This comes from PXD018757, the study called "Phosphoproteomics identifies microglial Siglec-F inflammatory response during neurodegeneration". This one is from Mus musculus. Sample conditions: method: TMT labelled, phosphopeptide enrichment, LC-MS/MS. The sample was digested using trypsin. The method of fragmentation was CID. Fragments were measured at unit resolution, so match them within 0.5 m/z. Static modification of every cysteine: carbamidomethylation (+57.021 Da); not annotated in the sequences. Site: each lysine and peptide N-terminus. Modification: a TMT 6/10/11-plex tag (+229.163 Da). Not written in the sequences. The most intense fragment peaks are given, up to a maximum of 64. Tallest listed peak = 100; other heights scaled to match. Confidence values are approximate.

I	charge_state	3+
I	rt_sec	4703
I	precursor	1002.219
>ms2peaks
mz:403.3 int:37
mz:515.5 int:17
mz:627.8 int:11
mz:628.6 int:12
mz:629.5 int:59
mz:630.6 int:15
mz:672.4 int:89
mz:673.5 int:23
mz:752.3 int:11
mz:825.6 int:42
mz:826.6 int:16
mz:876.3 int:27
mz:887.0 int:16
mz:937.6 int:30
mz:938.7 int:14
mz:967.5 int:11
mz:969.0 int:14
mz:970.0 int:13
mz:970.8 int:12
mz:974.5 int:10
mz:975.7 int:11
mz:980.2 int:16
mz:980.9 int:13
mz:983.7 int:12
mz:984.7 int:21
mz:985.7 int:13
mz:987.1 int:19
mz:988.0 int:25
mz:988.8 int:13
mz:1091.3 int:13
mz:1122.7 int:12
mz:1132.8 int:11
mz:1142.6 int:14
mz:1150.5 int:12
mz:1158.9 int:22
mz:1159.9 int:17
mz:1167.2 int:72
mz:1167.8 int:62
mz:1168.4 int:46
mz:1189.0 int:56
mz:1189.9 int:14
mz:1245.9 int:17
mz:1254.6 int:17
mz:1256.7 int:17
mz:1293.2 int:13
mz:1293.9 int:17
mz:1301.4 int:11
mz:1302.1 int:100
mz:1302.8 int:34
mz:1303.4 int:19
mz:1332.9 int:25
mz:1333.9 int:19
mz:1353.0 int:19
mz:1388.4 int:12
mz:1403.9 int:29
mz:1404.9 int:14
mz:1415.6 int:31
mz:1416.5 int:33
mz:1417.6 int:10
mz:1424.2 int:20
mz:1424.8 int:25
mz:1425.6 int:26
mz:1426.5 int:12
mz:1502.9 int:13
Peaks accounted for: {"403.3": "y3", "672.4": "y6", "1256.7": "y9", "1403.9": "y10", "876.3": "y13 2+", "1189.0": "y18 2+", "1245.9": "y19 2+", "1353.0": "y21 2+", "629.5": "b4", "1254.6": "b9", "1167.2": "b16 2+", "1415.6": "b21 2+", "983.7": "a7", "515.5": "y7 2+ or b3", "752.3": "y11 2+ or b11 2+", "825.6": "b6 or y12 2+", "1302.1": "b19 2+ or y20 2+", "1502.9": "b11 or y11", "630.6": "b4 iso1", "673.5": "y6 iso1", "1404.9": "y10 iso1"}
Best match: ATLNPVWNETFVFNLKPGDVER - confident, 99%
Monoisotopic mass: 3003.6224 Da
Backbone bonds with an ion: 9 of 21
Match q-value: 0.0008
Source protein: Protein kinase C gamma type (Prkcg, P63318)
Order not shown by the fragments: T2-L3, P5-E9, T10-V12, N14-K16, P17-D19, V20-E21